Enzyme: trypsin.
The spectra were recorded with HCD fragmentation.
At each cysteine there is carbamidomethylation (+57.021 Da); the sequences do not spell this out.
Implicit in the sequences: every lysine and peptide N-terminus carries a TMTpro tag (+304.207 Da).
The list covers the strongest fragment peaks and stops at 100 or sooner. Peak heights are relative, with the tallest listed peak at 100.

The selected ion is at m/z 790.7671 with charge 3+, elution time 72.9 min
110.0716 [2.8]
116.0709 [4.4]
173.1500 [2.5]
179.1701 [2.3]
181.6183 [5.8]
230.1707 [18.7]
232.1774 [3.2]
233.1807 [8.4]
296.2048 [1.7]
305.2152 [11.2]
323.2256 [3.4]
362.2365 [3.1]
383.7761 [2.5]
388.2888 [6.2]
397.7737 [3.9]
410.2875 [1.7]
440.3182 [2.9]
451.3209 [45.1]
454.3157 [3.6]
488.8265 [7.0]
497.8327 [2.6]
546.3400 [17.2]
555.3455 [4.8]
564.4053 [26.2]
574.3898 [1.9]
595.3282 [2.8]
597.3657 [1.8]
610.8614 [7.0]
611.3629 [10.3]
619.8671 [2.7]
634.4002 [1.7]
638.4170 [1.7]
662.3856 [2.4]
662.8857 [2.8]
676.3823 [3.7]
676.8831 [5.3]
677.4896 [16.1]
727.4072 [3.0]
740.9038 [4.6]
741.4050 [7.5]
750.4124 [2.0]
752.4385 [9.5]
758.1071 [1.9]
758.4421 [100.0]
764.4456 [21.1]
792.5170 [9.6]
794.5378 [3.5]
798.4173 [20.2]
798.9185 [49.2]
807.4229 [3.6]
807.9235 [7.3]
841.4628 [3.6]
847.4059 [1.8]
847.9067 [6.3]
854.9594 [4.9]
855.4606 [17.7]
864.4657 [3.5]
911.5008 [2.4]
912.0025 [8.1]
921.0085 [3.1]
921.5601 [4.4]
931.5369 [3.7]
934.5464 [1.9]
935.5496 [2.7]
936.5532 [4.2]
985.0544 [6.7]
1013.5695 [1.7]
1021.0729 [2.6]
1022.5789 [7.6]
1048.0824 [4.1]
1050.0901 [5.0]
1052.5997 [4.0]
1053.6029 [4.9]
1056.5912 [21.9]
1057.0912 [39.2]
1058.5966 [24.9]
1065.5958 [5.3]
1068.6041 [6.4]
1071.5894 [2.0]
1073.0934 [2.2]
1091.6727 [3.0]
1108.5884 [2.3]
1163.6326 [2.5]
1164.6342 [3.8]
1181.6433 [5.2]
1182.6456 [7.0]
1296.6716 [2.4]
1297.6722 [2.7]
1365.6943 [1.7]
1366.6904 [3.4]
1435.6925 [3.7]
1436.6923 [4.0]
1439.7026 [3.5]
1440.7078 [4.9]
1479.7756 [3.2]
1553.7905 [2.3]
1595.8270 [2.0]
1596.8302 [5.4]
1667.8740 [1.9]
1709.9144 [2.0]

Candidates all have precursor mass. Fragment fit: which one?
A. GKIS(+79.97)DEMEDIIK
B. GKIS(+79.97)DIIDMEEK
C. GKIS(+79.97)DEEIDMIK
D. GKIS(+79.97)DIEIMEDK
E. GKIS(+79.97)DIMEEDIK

Option A.

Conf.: firm, 99%
Fragment annotation:
451.3209	y1
564.4053	y2
677.4896	y3
792.5170	y4
921.5601	y5
1052.5997	y6
1181.6433	y7
1296.6716	y8
362.2365	b1
794.5378	b2
397.7737	b2^2+
454.3157	b3^2+
595.3282	b5^2+
847.4059	b9^2+
1163.6326	y7-18
1365.6943	y9-98
488.8265	b4-98^2+
1091.6727	b5-98
546.3400	b5-98^2+
610.8614	b6-98^2+
676.3823	b7-98^2+
740.9038	b8-98^2+
1595.8270	b9-98
798.4173	b9-98^2+
854.9594	b10-98^2+
911.5008	b11-98^2+
758.1071	p-98^3+
305.2152	tag ion
611.3629	b6-98^2+ isotope
676.8831	b7-98^2+ isotope
741.4050	b8-98^2+ isotope
1053.6029	y6 isotope
1182.6456	y7 isotope
1297.6722	y8 isotope